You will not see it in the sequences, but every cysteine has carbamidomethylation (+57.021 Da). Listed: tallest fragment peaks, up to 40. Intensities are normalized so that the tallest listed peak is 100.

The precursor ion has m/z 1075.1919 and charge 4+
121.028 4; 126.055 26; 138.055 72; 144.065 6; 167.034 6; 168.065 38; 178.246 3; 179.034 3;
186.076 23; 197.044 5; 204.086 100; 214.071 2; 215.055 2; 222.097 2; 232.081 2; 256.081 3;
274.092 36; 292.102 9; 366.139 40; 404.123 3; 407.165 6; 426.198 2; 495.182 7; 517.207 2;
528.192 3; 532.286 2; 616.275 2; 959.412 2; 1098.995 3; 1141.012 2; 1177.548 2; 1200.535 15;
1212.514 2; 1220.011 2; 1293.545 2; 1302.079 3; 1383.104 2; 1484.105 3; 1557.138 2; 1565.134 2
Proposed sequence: DQCIVDDITYNVNDTFHK plus an N-glycan near 2101 Da; its composition is open, probability 0.90
Peak annotations: 138.055 is HexNAc fragment; 144.065 is HexNAc fragment; 168.065 is HexNAc-2H2O; 186.076 is HexNAc-H2O; 204.086 is HexNAc; 274.092 is NeuAc-H2O; 292.102 is NeuAc; 366.139 is HexHexNAc; 404.123 is b3+; 517.207 is b4+; 528.192 is Hex2HexNAc; 532.286 is y4+; 616.275 is b5+; 959.412 is b8+; 1098.995 is Y0++; 1200.535 is Y1++; 1302.079 is Y2++; 1383.104 is Y3++

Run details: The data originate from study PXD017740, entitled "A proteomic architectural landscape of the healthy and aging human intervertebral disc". The biological source of the sample is Homo sapiens. Recorded for this sample: material: intervertebral disc; extract: 4M guanidine hydrochloride extract, tryptic peptides; fraction: high pH reversed-phase fraction 2. Digestion: trypsin. Fragment spectra were generated by HCD and measured on Orbitrap Fusion Lumos.